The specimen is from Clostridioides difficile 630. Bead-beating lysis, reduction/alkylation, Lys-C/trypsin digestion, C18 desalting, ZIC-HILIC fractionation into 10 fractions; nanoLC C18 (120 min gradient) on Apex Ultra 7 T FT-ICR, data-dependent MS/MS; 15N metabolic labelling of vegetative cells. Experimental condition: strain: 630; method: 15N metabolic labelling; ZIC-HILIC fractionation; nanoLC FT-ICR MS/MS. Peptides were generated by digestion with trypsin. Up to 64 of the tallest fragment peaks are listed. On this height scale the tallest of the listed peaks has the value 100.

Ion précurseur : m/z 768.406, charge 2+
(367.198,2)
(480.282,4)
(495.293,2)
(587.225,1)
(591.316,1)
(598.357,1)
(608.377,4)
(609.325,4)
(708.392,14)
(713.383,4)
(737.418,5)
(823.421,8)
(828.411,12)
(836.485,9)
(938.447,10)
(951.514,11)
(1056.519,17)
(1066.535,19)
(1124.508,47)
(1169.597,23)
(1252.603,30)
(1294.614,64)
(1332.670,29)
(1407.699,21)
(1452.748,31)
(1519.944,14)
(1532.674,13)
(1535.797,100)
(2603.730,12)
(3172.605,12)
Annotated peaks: 367.198 = y3 +YGK, 480.282 = y4 +L, 609.325 = y5 +E, 708.392 = y6 +V, 823.421 = y7 +D, 938.447 = y8 +D, 1124.508 = y10 +GE, 1294.614 = y12 +GL, 1407.699 = y13 +L, 598.357 = b6, 713.383 = b7 +D, 828.411 = b8 +D, 1056.519 = b10 +VE, 1169.597 = b11 +L, 1332.670 = b12 +Y, 591.316 = y5-H2O, 1535.797 = prec
ID: KLGLGEDDVELYGK
P(correct): 0.99
Could also be: none
PTMs: none
Monoisotopic mass: 1534.7879 Da
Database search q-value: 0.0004
Residues whose order the peaks leave open: G3-L4, G5-E6, G13-K14